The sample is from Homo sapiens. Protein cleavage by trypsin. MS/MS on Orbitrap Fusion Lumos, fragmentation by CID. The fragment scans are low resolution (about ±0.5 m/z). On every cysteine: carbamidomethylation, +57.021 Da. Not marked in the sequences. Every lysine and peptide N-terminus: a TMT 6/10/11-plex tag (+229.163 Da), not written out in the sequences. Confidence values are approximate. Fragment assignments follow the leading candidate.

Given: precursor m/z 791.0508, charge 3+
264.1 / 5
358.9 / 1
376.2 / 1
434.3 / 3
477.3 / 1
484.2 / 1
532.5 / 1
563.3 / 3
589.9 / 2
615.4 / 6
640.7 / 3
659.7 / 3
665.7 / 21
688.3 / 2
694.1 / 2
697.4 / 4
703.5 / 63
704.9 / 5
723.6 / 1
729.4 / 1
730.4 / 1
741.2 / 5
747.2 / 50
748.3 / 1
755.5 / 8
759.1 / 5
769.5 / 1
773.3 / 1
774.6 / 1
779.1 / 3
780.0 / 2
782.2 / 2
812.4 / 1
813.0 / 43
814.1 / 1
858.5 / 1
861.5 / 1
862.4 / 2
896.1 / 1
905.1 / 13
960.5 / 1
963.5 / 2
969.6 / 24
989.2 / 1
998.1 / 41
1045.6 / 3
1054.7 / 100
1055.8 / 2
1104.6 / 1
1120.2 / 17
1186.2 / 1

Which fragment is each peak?
1054.7 [b_15++], 747.2 [y_7], 813.0 [b_10++], 998.1 [b_14++], 969.6 [b_13++], 1120.2 [b_16++], 905.1 [b_12++], 755.5 [b_9++], 704.9 [b_8++], 264.1 [y_2], 434.3 [y_4], 640.7 [b_7++], 563.3 [y_5], 862.4 [y_8], 748.3 [y_7 M+1]

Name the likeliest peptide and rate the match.
EKPSYDTETDPSEGLMN, probability 0.99